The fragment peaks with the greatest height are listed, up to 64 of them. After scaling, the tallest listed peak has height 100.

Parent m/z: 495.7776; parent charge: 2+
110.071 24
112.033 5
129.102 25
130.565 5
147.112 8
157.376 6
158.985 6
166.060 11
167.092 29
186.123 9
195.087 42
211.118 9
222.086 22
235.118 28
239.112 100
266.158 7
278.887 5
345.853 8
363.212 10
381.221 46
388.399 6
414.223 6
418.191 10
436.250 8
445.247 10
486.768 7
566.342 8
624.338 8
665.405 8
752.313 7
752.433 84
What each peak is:
147.112: y1 +K
381.221: y3 +PH
566.342: y5 +GK
665.405: y6 +V
752.433: y7 +S
445.247: y8++ +H
239.112: b2 +TH
129.102: y1-H2O
266.158: y2-H2O
363.212: y3-H2O
436.250: y8-H2O++
211.118: a2
486.768: prec-H2O++
186.123: int(GK)
235.118: int(PH)
110.071: imm H
Top hit: THSVGKPHK (99%)
Molecular formula: C43H71N15O12; Bond coverage: 6 of 8; Neutral mass: 989.541 Da

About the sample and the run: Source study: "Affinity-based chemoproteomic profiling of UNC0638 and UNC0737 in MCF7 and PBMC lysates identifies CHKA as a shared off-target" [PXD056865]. The sample analysed here came from Homo sapiens. Lysates competed with 20 µM compound or DMSO, enriched on UNC0965 streptavidin beads, eluted, reduced, alkylated, precipitated, trypsin digested, SPE desalted; nano-UPLC EASY-spray C18, 60 min gradient, Q Exactive DDA top15 HCD, label-free quantification. Recorded for this sample: strain: peripheral blood mononuclear cells; material: whole cell lysate; extract: affinity pull-down on immobilised UNC0965 (biotinylated UNC0638). Digest: trypsin. Data acquired on Q Exactive. The peak lists were processed by MaxQuant, which moves fragments of known charge to their 1+ m/z.